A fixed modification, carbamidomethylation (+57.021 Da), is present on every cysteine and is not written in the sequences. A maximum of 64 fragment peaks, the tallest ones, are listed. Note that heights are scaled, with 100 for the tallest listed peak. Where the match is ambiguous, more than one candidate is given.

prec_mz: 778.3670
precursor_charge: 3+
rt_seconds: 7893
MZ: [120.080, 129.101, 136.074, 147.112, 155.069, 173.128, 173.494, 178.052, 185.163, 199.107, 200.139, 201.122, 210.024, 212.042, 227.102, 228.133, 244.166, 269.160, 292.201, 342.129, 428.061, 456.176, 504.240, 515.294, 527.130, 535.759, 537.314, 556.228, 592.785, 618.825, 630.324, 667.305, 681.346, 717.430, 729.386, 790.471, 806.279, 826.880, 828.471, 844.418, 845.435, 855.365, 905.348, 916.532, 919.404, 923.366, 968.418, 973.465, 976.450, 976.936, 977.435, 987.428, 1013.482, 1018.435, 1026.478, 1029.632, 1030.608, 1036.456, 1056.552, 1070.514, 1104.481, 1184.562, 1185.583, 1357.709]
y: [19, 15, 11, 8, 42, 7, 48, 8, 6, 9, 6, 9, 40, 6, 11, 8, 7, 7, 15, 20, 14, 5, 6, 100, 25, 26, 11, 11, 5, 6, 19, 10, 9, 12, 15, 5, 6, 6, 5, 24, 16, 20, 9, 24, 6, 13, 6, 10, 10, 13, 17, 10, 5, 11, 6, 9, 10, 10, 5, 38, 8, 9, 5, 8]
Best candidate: VTFSEDDEIINPEDVDPSVGR
Certainty: very high, 99%
Mods: none
Chemical formula: C99H153N25O40
Calculated mass: 2332.0707 Da
Matched intensity: 40%
Bond coverage: 10 of 20
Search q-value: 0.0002
Protein match: Nuclear inhibitor of protein phosphatase 1 (Ppp1r8, Q8R3G1)
Species: Mus musculus
Observed mass: 2332.079 Da
Residues whose order the peaks leave open: V1-T2, F3-E8, P17-R21
Matched peaks: 515.294 = y5; 630.324 = y6; 729.386 = y7; 844.418 = y8; 973.465 = y9; 1070.514 = y10; 535.759 = y10 2+; 1184.562 = y11; 592.785 = y11 2+; 201.122 = b2; 923.366 = b8; 1036.456 = b9; 905.348 = b8-H2O; 1018.435 = b9-H2O; 173.128 = a2; 342.129 = internal PED; 456.176 = internal NPED; 556.228 = internal PEDVD; 120.080 = imm F

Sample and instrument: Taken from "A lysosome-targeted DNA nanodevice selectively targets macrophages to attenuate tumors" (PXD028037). The sample was taken from Mus musculus. Cells lysed in 4% sodium deoxycholate, reduced with DTT, alkylated with iodoacetamide, trypsin digested overnight, SDC removed by TFA precipitation, desalted on Oasis HLB µElution plate; LC-MS/MS on Orbitrap Fusion Lumos. Digestion was done with trypsin. Run on Orbitrap Fusion Lumos, fragmented with HCD.